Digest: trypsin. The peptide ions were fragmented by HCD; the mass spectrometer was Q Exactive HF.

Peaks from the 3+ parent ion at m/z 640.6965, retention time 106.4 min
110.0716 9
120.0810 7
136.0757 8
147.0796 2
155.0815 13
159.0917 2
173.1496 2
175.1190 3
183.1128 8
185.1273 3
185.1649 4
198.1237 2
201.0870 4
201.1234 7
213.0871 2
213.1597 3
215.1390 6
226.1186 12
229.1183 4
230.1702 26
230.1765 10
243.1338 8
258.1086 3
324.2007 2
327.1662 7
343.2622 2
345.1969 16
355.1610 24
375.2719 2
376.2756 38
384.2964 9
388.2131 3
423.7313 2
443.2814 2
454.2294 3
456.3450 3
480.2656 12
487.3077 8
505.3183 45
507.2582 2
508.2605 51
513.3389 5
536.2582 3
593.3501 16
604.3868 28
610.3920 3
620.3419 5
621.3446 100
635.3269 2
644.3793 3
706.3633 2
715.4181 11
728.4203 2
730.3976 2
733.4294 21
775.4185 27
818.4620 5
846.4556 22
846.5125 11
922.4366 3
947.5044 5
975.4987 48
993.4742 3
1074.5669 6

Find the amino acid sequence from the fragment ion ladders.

The 3+ precursor at m/z 640.6965 corresponds to a neutral mass of 1919.068 Da.

Here is the y series, read from the C-terminus and starting from water plus a proton (19.018):
y1 376.2756: +357.2578 = K(+229.16)
y2 505.3183: +129.0427 = E
y3 604.3868: +99.0685 = V
y4 733.4294: +129.0426 = E
y5 846.5125: +113.0831 = L/I
Subtract the last y ion from the whole peptide (MH+): 1073.56 = an unassigned stretch

b series (read from the N-terminus; start 1.007, a proton):
b1 345.1969: +344.1896 = D with the terminal +229.16
b2 508.2605: +163.0636 = Y
b3 621.3446: +113.0841 = L/I
b5 775.4185: +154.0739 = possibly G + P (order not shown)
b6 846.4556: +71.0371 = A
b7 975.4987: +129.0431 = E
b8 1074.5669: +99.0682 = V

So far the sequence reads [TMT6plex]-DYL<154.0739>AEVLEVEK[TMT6plex], with masses in place of the unread parts. Each L may be isoleucine.

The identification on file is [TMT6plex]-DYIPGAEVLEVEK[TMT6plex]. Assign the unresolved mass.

Gap 154.0739 -> PG (154.074)
Calculated mass 1919.066 Da; observed 1919.068 Da.

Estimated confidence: 0.99
Interpreted peaks:
ion	m/z
y1	376.2756
y2	505.3183
y3	604.3868
y4	733.4294
y5	846.5125
b1	345.1969
b2	508.2605
b3	621.3446
b5	775.4185
b6	846.4556
b7	975.4987
b8	1074.5669
y2-H2O	487.3077
y4-H2O	715.4181
a2	480.2656
a3	593.3501
a6	818.4620
a7	947.5044
int(PG)	155.0815
int(VL-CO)	185.1649
int(AE)	201.0870
int(EV-CO)	201.1234
int(VL)	213.1597
int(LE-CO)	215.1390
int(PGA)	226.1186
int(EV)	229.1183
int(LE)	243.1338
int(GAE)	258.1086
int(PGAE)	355.1610
int(PGAEV)	454.2294
imm(Y)	136.0757
tag ion	230.1702